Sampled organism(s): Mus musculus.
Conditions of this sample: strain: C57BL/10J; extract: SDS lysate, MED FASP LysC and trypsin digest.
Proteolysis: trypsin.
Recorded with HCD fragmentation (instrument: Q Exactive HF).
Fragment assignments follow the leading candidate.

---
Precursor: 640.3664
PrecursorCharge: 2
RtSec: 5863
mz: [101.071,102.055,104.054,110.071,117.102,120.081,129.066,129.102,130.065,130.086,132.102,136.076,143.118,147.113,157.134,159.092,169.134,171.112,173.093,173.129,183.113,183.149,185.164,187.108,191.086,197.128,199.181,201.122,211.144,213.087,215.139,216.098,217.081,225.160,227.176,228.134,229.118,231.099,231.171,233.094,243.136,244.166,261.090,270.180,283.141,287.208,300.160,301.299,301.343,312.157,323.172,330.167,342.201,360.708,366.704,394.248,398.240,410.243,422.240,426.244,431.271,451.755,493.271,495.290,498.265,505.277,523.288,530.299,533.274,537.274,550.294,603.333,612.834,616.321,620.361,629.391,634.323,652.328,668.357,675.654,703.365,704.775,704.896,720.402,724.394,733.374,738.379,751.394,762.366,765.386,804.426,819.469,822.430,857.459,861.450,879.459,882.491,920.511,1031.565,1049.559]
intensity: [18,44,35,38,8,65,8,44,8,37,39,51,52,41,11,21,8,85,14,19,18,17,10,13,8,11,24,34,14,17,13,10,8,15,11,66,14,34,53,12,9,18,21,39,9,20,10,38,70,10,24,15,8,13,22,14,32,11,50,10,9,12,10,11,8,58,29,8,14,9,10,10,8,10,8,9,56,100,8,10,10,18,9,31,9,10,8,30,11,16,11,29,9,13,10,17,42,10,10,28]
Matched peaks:
* 132.102 = y1
* 231.171 = y2
* 882.491 = y8
* 171.112 = b2
* 270.180 = b3
* 398.240 = b4
* 495.290 = b5
* 720.402 = b7
* 819.469 = b8
* 920.511 = b9
* 1049.559 = b10
* 342.201 = y3-H2O
* 143.118 = a2
* 312.157 = int. VTE-H2O
* 323.172 = int. QPP
* 330.167 = int. VTE
* 422.240 = int. VQPP
* 523.288 = int. PPQVT
* 652.328 = int. PPQVTE
* 101.071 = immonium Q
* 102.055 = immonium E
ID: AVVQPPQVTEVL - very high, 99%
Molecular formula: C58H98N14O18
Calculated mass: 1278.7184 Da
Precursor mass error: -0.1 ppm
Intensity explained: 34%
Bond coverage: 9 of 11
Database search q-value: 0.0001
Taxon: Mus musculus
Measured neutral mass: 1278.718 Da
Residues whose order the peaks leave open: A1-V2, P6-Q7